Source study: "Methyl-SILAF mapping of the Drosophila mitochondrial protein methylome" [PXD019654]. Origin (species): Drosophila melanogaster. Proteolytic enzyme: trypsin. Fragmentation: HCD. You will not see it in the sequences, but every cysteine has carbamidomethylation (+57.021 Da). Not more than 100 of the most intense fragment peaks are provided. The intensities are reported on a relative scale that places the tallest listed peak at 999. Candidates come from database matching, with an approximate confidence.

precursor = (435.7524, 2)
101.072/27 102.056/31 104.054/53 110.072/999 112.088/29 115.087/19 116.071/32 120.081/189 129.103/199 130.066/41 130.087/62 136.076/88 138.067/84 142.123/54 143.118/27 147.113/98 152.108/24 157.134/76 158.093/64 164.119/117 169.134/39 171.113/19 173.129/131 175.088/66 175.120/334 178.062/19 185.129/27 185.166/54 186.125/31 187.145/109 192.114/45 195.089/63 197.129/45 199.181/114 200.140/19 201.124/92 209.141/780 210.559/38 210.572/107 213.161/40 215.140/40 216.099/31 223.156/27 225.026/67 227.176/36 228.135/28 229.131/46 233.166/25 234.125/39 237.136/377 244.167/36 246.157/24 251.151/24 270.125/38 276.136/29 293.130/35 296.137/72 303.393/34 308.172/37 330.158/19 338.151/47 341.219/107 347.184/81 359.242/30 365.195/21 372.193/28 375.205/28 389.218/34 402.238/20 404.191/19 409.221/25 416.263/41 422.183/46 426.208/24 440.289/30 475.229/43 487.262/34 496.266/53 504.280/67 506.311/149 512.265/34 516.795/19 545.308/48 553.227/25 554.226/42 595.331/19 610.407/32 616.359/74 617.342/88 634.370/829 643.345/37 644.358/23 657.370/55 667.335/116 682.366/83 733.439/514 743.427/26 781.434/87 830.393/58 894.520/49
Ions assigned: 175.120 is y(1) +R, 246.157 is y(2) +A, 359.242 is y(3) +L, 506.311 is y(4) +F, 634.370 is y(5) +Q, 733.439 is y(6) +V, 237.136 is b(2) +HV, 365.195 is b(3) +Q, 512.265 is b(4) +F, 158.093 is y(1)-NH3, 229.131 is y(2)-NH3, 617.342 is y(5)-NH3, 347.184 is b(3)-H2O, 209.141 is a(2), 157.134 is LA-CO internal, 185.129 is LA internal, 200.140 is VQ-CO internal, 228.135 is VQ internal, 276.136 is QF internal, 375.205 is VQF internal, 389.218 is QFL internal, 101.072 is imm. Q, 110.072 is imm. H, 112.088 is imm. R-NH3, 120.081 is imm. F
Leading candidate: HVQFLAR
Reliability: 0.99
Molecular formula: C40H63N13O9
Mass error: +3.5 ppm
Share of listed intensity explained: 56%
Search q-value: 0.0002
Taxon: Drosophila melanogaster